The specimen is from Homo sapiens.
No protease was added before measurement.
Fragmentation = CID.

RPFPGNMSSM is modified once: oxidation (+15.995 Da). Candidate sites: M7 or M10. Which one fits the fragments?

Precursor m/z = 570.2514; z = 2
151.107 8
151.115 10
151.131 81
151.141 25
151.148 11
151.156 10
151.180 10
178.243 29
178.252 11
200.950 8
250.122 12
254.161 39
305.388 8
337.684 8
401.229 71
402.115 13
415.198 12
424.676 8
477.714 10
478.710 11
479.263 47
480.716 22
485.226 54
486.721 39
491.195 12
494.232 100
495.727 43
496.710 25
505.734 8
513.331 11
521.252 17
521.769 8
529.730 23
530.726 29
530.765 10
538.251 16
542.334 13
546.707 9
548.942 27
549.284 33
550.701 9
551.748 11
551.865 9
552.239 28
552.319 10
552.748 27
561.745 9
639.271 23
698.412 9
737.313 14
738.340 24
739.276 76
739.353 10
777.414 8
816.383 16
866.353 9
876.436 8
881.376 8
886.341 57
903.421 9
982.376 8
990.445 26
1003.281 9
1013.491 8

The modification is located at M7, i.e. RPFPGNM(ox)SSM. The ions b(9)(2+) at 495.727, b(7) at 816.383 and b(9) at 990.445 fit M7 and not M10.

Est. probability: 0.90
Assignments: 739.276 [y(7)] | 401.229 [b(3)] | 886.341 [y(8)] | 495.727 [b(9)(2+)] | 486.721 [b(9)-H2O(2+)] | 254.161 [b(2)] | 990.445 [b(9)] | 816.383 [b(7)] | 538.251 [prec-CH4SO(2+)] | 903.421 [b(8)]